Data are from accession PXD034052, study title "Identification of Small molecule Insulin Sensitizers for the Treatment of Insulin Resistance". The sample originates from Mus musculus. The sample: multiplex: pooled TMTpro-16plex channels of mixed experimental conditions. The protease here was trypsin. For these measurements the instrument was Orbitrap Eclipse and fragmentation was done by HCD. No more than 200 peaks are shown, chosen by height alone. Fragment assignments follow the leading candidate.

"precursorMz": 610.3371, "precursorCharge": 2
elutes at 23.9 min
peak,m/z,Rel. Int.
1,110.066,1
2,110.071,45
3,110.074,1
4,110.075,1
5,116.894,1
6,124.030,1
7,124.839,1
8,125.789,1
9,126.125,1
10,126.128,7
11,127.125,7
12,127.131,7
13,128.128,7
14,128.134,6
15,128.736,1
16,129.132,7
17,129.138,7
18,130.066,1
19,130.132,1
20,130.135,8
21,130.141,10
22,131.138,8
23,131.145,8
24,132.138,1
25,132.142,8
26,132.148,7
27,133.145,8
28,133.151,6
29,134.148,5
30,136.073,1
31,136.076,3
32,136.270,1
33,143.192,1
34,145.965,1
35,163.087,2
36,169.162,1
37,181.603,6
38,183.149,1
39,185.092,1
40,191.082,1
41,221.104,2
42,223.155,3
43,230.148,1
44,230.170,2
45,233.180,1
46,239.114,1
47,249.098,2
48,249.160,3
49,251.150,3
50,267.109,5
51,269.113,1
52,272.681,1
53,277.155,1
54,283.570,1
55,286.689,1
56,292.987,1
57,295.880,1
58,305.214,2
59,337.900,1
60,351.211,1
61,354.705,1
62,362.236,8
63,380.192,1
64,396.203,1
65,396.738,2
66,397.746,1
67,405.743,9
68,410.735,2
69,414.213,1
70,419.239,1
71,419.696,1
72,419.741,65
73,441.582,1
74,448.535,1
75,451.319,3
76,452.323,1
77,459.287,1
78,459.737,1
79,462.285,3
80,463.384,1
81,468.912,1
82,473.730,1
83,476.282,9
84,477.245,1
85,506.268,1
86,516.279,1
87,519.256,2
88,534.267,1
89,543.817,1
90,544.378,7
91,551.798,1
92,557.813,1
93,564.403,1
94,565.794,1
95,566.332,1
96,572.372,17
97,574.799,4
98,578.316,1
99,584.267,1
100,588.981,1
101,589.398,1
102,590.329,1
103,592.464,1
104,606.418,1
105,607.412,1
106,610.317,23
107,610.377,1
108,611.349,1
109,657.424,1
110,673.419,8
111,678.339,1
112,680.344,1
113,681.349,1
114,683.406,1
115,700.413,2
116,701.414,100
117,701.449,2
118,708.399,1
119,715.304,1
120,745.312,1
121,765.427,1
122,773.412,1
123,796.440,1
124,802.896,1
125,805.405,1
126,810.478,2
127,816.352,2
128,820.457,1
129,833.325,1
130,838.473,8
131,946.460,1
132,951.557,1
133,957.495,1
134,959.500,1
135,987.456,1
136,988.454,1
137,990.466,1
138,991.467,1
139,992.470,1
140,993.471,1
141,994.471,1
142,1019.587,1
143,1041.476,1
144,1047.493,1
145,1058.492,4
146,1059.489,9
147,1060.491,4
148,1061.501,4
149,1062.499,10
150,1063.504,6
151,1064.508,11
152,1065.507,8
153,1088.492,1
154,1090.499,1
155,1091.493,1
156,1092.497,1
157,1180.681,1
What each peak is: [(110.071, "Imm-H"), (126.125, "reporter"), (126.128, "reporter"), (127.125, "reporter"), (127.131, "reporter"), (128.128, "reporter"), (128.134, "reporter"), (129.132, "reporter"), (129.138, "reporter"), (130.132, "reporter"), (130.135, "reporter"), (130.141, "reporter"), (131.138, "reporter"), (131.145, "reporter"), (132.138, "reporter"), (132.142, "reporter"), (132.148, "reporter"), (133.145, "reporter"), (133.151, "reporter"), (134.148, "reporter"), (136.076, "Imm-Y"), (223.155, "int. HL-CO"), (239.114, "int. EH-CO"), (249.098, "int. EH-H2O"), (249.160, "int. LY-CO"), (251.150, "int. HL"), (267.109, "int. EH"), (269.113, "y2"), (277.155, "int. LY"), (305.214, "tag ion"), (362.236, "b1"), (380.192, "int. LEH"), (410.735, "b5-H2O²⁺"), (414.213, "int. HLY"), (419.741, "b5²⁺"), (459.287, "b2"), (476.282, "b6²⁺"), (477.245, "int. PLEH"), (519.256, "y4"), (544.378, "a3"), (557.813, "b7²⁺"), (572.372, "b3"), (590.329, "int. PLEHL"), (673.419, "a4"), (683.406, "b4-H2O"), (701.414, "b4"), (810.478, "a5"), (820.457, "b5-H2O"), (838.473, "b5"), (951.557, "b6")]
Possible peptides:
  [TMTpro]-GPLEHLYS (0.95)
Calculated mass: 1218.6569 Da
Mass error: +2.2 ppm
Matched intensity: 71%
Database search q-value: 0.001
Observed mass: 1218.660 Da
Cleavage: one end was not made by the enzyme
Residues the ladder does not order: none